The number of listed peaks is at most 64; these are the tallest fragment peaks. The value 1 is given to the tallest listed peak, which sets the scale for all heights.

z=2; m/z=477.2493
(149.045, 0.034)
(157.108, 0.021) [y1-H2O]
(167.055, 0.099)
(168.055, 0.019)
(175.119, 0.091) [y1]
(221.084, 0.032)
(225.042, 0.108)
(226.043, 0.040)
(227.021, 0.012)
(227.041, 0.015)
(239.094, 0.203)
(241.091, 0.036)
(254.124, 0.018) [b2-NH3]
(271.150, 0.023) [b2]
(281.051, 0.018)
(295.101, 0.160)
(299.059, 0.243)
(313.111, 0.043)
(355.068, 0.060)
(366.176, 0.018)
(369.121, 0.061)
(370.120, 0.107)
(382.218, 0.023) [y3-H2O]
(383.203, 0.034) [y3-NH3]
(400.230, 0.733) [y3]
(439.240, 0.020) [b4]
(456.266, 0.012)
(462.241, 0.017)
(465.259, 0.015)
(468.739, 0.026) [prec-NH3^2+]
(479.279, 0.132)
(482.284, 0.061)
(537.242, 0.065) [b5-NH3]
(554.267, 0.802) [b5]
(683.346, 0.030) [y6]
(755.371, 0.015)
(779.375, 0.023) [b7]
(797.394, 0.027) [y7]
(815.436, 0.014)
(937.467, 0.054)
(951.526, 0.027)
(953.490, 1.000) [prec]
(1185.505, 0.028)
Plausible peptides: {"RNPADPQR": "very strong"}
Theoretical neutral mass: 952.4839 Da | Matched intensity: 64% | Bonds covered: 5 of 7 | Protein's organism: Homo sapiens | Precursor neutral mass: 952.484 Da

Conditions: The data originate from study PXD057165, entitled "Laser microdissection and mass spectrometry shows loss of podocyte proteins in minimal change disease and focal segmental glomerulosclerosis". Sample from Homo sapiens. Sample details: material: kidney glomeruli (laser-microdissected, FFPE biopsy); clinical group: membranous nephropathy. Proteins were subjected to digestion with trypsin. The instrument used was Q Exactive.